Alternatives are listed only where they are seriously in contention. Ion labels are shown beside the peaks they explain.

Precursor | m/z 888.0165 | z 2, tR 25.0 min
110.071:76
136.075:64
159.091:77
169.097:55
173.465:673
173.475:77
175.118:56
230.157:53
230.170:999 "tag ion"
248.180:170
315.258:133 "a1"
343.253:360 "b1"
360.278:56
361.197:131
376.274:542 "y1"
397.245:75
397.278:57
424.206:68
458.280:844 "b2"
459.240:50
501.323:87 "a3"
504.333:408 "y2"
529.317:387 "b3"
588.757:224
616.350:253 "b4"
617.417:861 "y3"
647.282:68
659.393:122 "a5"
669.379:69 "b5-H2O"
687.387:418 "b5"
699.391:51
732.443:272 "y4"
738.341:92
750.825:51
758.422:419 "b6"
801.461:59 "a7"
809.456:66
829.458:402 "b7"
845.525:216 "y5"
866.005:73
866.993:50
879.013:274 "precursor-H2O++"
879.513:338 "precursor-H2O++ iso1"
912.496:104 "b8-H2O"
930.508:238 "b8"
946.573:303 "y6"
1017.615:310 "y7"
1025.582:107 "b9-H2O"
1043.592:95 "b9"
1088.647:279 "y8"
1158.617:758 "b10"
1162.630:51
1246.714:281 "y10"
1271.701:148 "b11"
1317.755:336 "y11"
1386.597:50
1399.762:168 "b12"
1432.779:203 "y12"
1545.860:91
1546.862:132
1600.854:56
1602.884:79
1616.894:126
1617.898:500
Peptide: [TMT6plex]-LDASAAATLDIQK[TMT6plex] [confident]
Elemental formula: C72[13C]8H137N17[15N]2O25 | Calculated monoisotopic mass: 1774.0242 Da | Intensity explained: 76% | Organism: Chaetomium thermophilum | Residues whose order the peaks leave open: none

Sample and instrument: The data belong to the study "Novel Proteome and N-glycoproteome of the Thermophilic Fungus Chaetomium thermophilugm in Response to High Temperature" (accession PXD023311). The sample derives from Thermochaetoides thermophila. Recorded for this sample: strain: CGMCC 3.17990; material: mycelium; medium: CCM medium; time: 3 days growth; temperature: 30, 50 and 55 °C mixed in one TMT set; fraction: 3. Proteins were subjected to digestion with trypsin. Instrument and fragmentation method: Q Exactive Plus, HCD.